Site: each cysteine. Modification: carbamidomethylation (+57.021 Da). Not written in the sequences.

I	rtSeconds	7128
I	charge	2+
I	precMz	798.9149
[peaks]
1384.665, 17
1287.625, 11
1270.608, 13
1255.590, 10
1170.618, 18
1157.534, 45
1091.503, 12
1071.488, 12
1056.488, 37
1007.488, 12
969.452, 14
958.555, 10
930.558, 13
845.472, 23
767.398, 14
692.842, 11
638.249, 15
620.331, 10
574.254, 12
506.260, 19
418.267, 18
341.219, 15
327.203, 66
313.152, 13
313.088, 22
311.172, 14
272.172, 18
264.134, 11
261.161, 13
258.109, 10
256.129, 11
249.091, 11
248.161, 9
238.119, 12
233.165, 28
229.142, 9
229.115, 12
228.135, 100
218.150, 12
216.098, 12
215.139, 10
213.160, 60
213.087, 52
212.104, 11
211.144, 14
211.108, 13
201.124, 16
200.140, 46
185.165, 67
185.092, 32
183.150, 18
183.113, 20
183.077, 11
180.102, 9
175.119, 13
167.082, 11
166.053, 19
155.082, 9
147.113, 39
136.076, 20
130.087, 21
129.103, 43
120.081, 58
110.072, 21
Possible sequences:
- VLNLTSSDFSDSIAK 99%
PTMs: none | Error: +6.9 ppm | Matched intensity: 45% | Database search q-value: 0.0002 | Precursor neutral mass: 1595.815 Da | Residues the ladder does not order: V1-L2, S7-D8, S10-D11, S12-I13
Annotated peaks: 120.081 (imm(F)); 129.103 (y1-H2O); 130.087 (y1-NH3); 147.113 (y1); 185.165 (a2); 200.140 (y2-H2O); 201.124 (y2-NH3); 213.160 (b2); 218.150 (y2); 327.203 (b3); 341.219 (internal-LNL); 418.267 (y4); 620.331 (y6); 692.842 (y13^2+); 767.398 (y7); 969.452 (y9); 1056.488 (y10); 1157.534 (y11); 1270.608 (y12); 1384.665 (y13)

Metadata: Species in the dataset: Caenorhabditis elegans and Homo sapiens. Enzyme used for proteolysis: trypsin. These are HCD spectra acquired on Q Exactive HF.